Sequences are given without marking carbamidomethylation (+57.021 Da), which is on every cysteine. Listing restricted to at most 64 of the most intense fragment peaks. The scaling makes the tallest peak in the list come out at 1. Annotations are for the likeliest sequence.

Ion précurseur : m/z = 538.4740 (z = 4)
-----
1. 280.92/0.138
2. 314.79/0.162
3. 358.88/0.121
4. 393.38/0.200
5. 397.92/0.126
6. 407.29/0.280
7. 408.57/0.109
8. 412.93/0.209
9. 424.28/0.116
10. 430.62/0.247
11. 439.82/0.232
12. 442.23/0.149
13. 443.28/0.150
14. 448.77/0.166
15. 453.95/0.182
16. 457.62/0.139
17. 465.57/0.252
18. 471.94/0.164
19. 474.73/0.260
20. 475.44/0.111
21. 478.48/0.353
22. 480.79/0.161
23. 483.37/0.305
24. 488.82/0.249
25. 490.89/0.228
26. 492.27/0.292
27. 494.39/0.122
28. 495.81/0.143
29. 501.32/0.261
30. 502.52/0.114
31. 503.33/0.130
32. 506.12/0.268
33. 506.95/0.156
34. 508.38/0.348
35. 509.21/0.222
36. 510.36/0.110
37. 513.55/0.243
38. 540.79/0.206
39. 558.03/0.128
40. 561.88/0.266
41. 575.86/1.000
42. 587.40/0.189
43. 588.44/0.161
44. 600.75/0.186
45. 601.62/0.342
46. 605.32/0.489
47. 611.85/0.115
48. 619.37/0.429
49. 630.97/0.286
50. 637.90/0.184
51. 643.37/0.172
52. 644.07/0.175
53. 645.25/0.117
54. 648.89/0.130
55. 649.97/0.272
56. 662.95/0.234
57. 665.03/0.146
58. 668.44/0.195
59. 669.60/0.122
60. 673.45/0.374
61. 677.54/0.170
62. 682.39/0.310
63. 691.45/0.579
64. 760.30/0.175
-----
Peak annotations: none
Match: none found

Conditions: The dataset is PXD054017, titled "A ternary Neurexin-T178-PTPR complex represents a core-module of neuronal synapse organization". Organisms in this study: Mus musculus and Rattus norvegicus. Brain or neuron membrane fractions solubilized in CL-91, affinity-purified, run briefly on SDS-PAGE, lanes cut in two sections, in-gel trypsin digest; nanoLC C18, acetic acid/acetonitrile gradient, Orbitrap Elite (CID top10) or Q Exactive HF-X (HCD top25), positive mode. Recorded for this sample: material: brain membrane fraction; genotype: HA-CBLN1 knock-in; treatment: affinity purification with anti-HA-CBLN1; method: Orbitrap Elite, CID top10. Digestion enzyme: trypsin. Low-resolution MS/MS; allow 0.5 m/z on fragment masses.